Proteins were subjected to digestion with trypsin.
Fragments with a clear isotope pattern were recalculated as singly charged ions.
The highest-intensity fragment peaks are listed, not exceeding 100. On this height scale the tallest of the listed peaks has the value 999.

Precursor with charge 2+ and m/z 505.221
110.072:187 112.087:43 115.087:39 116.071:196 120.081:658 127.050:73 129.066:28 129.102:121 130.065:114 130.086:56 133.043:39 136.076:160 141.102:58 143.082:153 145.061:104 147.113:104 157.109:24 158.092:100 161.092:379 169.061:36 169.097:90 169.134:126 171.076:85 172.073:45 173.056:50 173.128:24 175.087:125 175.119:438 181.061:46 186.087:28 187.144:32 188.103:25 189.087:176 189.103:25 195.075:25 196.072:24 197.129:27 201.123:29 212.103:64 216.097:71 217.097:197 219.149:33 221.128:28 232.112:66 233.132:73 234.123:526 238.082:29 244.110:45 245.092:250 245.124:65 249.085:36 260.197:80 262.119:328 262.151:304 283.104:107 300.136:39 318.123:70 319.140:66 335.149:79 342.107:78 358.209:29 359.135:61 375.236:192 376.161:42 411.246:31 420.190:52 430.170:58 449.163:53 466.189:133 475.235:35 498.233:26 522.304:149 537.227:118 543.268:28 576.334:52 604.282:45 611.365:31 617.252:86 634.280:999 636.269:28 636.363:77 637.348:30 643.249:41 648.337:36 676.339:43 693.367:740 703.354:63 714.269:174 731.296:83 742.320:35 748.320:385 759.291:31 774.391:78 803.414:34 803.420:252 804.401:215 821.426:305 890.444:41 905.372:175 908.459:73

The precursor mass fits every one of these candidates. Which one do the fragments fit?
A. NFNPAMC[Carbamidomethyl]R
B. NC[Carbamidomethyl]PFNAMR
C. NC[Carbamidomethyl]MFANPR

A

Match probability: 0.99
Fragment matches:
  112.087 Imm-R-NH3
  120.081 Imm-F
  133.043 Imm-C(cam)
  157.109 y1-H2O
  158.092 y1-NH3
  175.119 y1
  234.123 a2
  244.110 b2-H2O
  245.092 b2-NH3
  262.119 b2
  300.136 internal-PAM
  318.123 y2-NH3
  335.149 y2
  359.135 b3-NH3
  376.161 b3
  449.163 y3-NH3
  466.189 y3
  537.227 y4
  617.252 y5-NH3
  634.280 y5
  731.296 y6-NH3
  748.320 y6